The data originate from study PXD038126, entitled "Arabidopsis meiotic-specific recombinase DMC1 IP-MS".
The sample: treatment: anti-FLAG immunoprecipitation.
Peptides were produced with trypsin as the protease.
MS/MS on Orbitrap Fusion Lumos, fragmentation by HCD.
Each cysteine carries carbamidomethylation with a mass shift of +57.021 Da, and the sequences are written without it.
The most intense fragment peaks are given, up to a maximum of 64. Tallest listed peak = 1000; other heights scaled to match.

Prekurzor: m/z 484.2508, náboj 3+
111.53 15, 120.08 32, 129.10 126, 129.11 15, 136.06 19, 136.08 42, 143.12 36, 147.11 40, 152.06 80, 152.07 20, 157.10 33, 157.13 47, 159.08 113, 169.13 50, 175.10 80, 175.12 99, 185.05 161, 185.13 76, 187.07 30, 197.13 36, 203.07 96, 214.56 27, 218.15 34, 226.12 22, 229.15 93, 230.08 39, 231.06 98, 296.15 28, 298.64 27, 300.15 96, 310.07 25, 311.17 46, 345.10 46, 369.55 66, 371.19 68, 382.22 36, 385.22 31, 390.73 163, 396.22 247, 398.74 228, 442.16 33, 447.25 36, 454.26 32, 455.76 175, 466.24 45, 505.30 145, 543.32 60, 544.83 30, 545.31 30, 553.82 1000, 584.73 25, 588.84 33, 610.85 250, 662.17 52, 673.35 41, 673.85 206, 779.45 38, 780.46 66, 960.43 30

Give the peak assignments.
m/z 175.12: y1 +R
m/z 543.32: y5
m/z 398.74: y7^2 +PR
m/z 455.76: y8^2 +N
m/z 505.30: y9^2 +V
m/z 553.82: y10^2 +P
m/z 369.55: y10^3
m/z 610.85: y11^2 +N
m/z 231.06: b2 +DD
m/z 779.45: y7-17
m/z 447.25: y8-17^2
m/z 545.31: y10-17^2
m/z 203.07: a2
m/z 159.08: internal GT
m/z 169.13: internal PV-28
m/z 197.13: internal PV
m/z 230.08: internal DN
m/z 311.17: internal NPV

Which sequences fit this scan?
DDNPVNPRPGTLR
Match confidence: confident, 99%
Other candidates: nothing close